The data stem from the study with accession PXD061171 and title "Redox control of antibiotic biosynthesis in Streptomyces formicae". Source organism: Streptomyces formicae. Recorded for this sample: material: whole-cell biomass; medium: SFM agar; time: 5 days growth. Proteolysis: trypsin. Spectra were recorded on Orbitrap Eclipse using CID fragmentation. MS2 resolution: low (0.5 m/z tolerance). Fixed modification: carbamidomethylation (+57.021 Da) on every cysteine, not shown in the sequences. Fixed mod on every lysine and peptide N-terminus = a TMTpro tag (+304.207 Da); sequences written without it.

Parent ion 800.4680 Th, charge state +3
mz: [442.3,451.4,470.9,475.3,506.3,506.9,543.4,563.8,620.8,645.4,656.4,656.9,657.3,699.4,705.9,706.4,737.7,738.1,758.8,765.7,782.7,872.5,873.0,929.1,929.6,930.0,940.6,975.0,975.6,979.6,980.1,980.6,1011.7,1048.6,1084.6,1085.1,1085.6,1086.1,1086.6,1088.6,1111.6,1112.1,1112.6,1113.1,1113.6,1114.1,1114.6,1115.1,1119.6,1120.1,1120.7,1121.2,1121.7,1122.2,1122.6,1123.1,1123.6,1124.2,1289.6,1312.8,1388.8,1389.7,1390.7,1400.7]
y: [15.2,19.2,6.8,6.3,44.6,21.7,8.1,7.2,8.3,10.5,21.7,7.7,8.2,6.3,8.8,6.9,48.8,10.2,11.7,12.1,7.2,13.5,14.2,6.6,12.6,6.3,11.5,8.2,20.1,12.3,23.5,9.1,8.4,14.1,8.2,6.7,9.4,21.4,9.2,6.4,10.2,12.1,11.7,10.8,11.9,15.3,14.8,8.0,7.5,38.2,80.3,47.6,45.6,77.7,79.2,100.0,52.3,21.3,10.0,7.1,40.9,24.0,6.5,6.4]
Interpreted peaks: y4++ at 506.3 | b10 at 1388.8 | b10 M+1 at 1389.7 | y1 at 451.4 | b1 at 442.3 | y11++ at 873.0 | y13++ at 979.6 | b12++ at 758.8 | y3 at 940.6 | y8++ at 705.9 | y4 at 1011.7 | b13++ at 975.0 | b2 at 543.4 | y7++ at 656.9 | y5++ at 563.8 | y3++ at 470.9 | y12++ at 929.1 | b7 at 1088.6
Leading candidate: HTIFGEVANDAGKK, 99%
Modified residues: only the fixed ones
Elemental formula: C89[13C]21H178N22[15N]6O30
Calculated monoisotopic mass: 2398.3790 Da
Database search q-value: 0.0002
Source protein: Peptidyl-prolyl cis-trans isomerase (KY5_4089, A0A291QC88)
Location: 131-144
Observed mass: 2398.382 Da
Residues whose order the peaks leave open: F4-E6, A8-N9